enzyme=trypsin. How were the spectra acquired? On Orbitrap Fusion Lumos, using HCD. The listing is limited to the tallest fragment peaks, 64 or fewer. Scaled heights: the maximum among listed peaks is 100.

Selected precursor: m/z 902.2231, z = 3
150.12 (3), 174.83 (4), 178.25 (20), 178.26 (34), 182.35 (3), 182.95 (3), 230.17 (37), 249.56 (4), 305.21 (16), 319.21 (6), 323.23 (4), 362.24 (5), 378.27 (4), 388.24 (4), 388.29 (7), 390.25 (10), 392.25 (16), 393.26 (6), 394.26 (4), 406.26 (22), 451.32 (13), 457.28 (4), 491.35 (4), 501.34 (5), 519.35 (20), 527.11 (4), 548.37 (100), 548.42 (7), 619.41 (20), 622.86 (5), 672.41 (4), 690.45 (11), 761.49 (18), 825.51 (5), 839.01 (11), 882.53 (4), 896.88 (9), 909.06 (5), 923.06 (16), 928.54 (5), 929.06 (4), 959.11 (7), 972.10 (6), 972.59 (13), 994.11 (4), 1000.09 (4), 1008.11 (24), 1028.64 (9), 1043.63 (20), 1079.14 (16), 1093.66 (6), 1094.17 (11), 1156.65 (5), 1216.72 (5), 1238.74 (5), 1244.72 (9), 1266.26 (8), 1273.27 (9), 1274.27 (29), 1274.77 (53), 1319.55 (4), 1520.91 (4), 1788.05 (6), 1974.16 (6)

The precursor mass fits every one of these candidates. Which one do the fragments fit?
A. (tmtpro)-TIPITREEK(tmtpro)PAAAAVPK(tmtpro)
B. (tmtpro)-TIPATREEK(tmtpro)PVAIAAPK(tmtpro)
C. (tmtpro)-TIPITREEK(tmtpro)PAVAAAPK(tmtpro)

C; (tmtpro)-TIPITREEK(tmtpro)PAVAAAPK(tmtpro). Match counts for b and y ions: 12 for A, 11 for B and 17 for C.

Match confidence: high
What each peak is: 451.32 = y1; 548.37 = y2; 619.41 = y3; 690.45 = y4; 761.49 = y5; 1028.64 = y8; 1093.66 = y15^2; 406.26 = b1; 519.35 = b2; 1244.72 = b8; 622.86 = b8^2; 839.01 = b9^2; 923.06 = b11^2; 972.59 = b12^2; 1008.11 = b13^2; 1043.63 = b14^2; 1079.14 = b15^2; 929.06 = y12-H2O^2; 501.34 = b2-H2O; 378.27 = a1; 491.35 = a2; 1216.72 = a8; 305.21 = tag ion; 1094.17 = y15^2 iso1